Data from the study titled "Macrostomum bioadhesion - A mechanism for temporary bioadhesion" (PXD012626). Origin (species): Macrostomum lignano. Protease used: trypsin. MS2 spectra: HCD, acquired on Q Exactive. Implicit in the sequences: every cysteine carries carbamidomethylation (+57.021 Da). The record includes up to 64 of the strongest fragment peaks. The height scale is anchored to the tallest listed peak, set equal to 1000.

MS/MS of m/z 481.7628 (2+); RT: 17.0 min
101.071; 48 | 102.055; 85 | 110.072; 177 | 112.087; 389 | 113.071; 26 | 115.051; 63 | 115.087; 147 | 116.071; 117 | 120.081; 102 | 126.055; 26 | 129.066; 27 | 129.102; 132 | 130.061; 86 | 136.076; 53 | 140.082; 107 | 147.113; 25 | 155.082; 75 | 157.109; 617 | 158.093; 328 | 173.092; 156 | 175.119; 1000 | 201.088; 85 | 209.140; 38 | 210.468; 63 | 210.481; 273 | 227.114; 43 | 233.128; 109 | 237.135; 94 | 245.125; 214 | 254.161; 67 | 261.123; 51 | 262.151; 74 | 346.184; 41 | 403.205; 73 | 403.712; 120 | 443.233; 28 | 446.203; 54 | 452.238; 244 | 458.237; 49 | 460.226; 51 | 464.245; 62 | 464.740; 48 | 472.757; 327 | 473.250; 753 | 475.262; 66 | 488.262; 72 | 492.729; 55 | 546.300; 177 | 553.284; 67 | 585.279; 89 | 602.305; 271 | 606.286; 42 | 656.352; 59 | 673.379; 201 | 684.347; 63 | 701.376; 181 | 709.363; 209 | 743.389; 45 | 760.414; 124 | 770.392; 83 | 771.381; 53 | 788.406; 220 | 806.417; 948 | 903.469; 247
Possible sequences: {"RPYANVSR": "secure, 99%"}
Mods: none
Calculated monoisotopic mass: 961.5094 Da
Precursor mass error: +1.7 ppm
Bonds covered: 7 of 7
Neutral mass: 961.511 Da
Annotated peaks:
y(1): 175.119
y(7): 806.417
precursor-NH3++: 473.250
y(1)-H2O: 157.109
Imm-R-NH3: 112.087
y(1)-NH3: 158.093
precursor-H2O++: 472.757
b(5): 602.305
b(7): 788.406
y(2)-NH3: 245.125
y(6): 709.363
a(6): 673.379
b(6): 701.376
y(5): 546.300
a(7): 760.414
y(7)++: 403.712
int PY-CO: 233.128
b(2)-NH3: 237.135
b(5)-NH3: 585.279
b(7)-H2O: 770.392
y(2): 262.151
b(4): 488.262
b(2): 254.161
y(4): 475.262
b(6)-NH3: 684.347
int PYAN: 446.203
Imm-Y: 136.076
b(7)-NH3: 771.381
int PY: 261.123
y(4)-NH3: 458.237
y(6)-H2O++: 346.184